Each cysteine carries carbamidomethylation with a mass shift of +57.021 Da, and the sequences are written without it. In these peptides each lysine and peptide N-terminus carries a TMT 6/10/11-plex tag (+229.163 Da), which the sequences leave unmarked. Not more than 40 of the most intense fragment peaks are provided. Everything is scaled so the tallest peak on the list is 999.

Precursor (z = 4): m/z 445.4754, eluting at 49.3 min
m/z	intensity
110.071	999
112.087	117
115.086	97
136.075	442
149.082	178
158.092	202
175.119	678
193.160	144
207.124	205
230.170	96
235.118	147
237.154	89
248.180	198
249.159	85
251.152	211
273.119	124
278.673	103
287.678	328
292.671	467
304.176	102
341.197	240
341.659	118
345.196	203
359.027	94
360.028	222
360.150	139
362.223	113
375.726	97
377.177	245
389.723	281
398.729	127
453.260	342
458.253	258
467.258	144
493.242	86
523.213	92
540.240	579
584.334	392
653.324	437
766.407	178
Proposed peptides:
#1 DRT[Phospho]PPHLLYSDR - 99%
PTMs: phosphorylation on T3
Molecular formula: C72[13C]4H121N21[15N]O25P
Monoisotopic mass: 1777.8715 Da
Matched intensity: 73%
Bond coverage: 8 of 11
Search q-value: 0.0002
Protein: Putative RNA-binding protein 15B (RBM15B, Q8NDT2)
Precursor neutral mass: 1777.872 Da
Residues the ladder does not order: P4-H6, S10-D11
Peak assignments: [(175.119, "y1 +R"), (377.177, "y3 +SD"), (540.240, "y4 +Y"), (653.324, "y5 +L"), (766.407, "y6 +L"), (345.196, "b1 +D"), (251.152, "b2++ +R"), (341.659, "b3++ +T[Phospho]"), (158.092, "y1-NH3"), (273.119, "y2-NH3"), (360.150, "y3-NH3"), (523.213, "y4-NH3"), (584.334, "b3-H3PO4"), (292.671, "b3-H3PO4++"), (341.197, "b4-H3PO4++"), (389.723, "b5-H3PO4++"), (458.253, "b6-H3PO4++"), (207.124, "int(PH-CO)"), (235.118, "int(PH)"), (110.071, "imm(H)"), (112.087, "imm(R-NH3)"), (136.075, "imm(Y)"), (230.170, "whole tag")]

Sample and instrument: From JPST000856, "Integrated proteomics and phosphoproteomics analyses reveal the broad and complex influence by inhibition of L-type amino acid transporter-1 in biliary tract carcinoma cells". The material is from Homo sapiens. Sample conditions: strain: KKU-213; material: biliary tract cancer cells; extract: IMAC phosphopeptide enrichment. Proteolysis: trypsin. The experiment used Q Exactive as its mass spectrometer.